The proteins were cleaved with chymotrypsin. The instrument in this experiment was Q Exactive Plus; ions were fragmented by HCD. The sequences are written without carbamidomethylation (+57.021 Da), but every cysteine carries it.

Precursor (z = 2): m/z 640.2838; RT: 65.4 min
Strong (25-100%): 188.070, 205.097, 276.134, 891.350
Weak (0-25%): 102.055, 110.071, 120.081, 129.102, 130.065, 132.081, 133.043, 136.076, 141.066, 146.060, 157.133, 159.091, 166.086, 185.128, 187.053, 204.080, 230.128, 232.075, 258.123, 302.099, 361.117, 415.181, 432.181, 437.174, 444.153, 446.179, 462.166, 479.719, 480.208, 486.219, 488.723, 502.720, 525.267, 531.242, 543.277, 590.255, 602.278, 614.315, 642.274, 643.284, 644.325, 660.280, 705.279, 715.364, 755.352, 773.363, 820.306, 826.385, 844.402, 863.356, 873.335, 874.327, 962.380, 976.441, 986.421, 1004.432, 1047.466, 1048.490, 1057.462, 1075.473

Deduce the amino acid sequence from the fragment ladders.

For precursor m/z 640.2838 and charge 2+: neutral mass 1278.553 Da.

Start at 19.018 (water plus a proton) and follow the y series from the C-terminus:
y1 205.097: +186.079 = W
y2 276.134: +71.037 = A
y? 1048.490: +772.356 = a stretch that the mass alone does not identify
From the last y ion to the whole peptide (MH+): 231.07 = maybe A + C(+57.02); order not shown

b fragments, read from the N-terminus, starting with one proton (1.007):
b2 232.075: +231.068 = maybe A + C(+57.02); order not shown
b3 361.117: +129.042 = E
b4 462.166: +101.049 = T
b5 590.255: +128.089 = K
b6 705.279: +115.024 = D
b7 820.306: +115.027 = D
b8 891.350: +71.044 = A
b9 1004.432: +113.082 = L/I
b10 1075.473: +71.041 = A
Last b ion to MH+ minus water: 186.08 = W

That gives <231.068>ETKDDALAW; these steps do not settle the rest. Read L as L or I.

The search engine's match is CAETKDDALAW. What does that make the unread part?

C[Carbamidomethyl]A weighs 231.068, for the gap of 231.068.
Total: 1278.555 Da calculated, 1278.553 Da from the precursor.

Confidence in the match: very strong, 99%
Annotated peaks:
- 102.055: imm E
- 133.043: a1+
- 157.133: AL-CO internal
- 159.091: imm W
- 185.128: AL internal
- 204.080: a2+
- 205.097: y1+
- 232.075: b2+
- 258.123: y2-H2O+
- 276.134: y2+
- 302.099: DDA internal
- 361.117: b3+
- 415.181: DDAL internal
- 437.174: b8-H2O++
- 444.153: b4-H2O+
- 446.179: b8++
- 462.166: b4+
- 502.720: b9++
- 590.255: b5+
- 705.279: b6+
- 820.306: b7+
- 863.356: a8+
- 873.335: b8-H2O+
- 874.327: b8-NH3+
- 891.350: b8+
- 976.441: a9+
- 986.421: b9-H2O+
- 1004.432: b9+
- 1048.490: y9+
- 1057.462: b10-H2O+
- 1075.473: b10+